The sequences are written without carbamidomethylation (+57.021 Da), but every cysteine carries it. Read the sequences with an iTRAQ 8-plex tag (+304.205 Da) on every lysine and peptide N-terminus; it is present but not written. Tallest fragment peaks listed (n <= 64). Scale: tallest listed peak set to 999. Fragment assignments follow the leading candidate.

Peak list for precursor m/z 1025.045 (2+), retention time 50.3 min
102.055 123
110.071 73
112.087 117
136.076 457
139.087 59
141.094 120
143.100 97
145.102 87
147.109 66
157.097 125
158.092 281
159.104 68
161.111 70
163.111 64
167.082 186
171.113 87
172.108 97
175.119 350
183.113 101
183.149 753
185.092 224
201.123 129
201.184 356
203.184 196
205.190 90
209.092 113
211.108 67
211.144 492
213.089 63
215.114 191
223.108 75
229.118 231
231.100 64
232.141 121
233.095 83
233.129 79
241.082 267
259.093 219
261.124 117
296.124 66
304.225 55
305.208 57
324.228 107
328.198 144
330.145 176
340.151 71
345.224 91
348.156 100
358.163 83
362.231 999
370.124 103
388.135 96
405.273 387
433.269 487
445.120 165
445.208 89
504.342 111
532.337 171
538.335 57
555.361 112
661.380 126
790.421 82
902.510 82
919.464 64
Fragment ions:
ion	m/z
y1	175.12
y2	232.14
y3	345.22
y5	555.36
y8	902.51
b1	362.23
b2	433.27
b3	532.34
b4	661.38
b5	790.42
b6	919.46
y1-NH3	158.09
y2-NH3	215.11
y3-NH3	328.20
y5-NH3	538.34
a2	405.27
a3	504.34
int(PS-CO)	157.10
int(PS-H2O)	167.08
int(AV)	171.11
int(PI-CO)	183.15
int(PS)	185.09
int(VE-CO)	201.12
int(VE-H2O)	211.11
int(PI)	211.14
int(VE)	229.12
int(EE-CO)	231.10
int(YP-CO)	233.13
int(EE-H2O)	241.08
int(EE)	259.09
int(YP)	261.12
int(PIL)	324.23
int(PSY-H2O)	330.15
int(VEE-H2O)	340.15
int(PSY)	348.16
int(VEE)	358.16
int(EEE-H2O)	370.12
int(EEE)	388.14
int(PSYP)	445.21
imm(E)	102.06
imm(R-NH3)	112.09
imm(Y)	136.08
cleaved tag	305.21
Rank 1: GAVEEEVEPSYPILGR (confident)
Chemical formula: C84[13C]7H145N22[15N]O30 | Calculated monoisotopic mass: 2048.0733 Da | Cleavages seen: 11 of 15 | Observed mass: 2048.075 Da | Order taken from the database: V7-E8, P9-Y11, P12-I13

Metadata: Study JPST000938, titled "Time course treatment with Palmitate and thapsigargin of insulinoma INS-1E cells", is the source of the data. The specimen is from Rattus rattus. Protease: trypsin. MS instrument: LTQ Orbitrap Velos | fragmentation: HCD.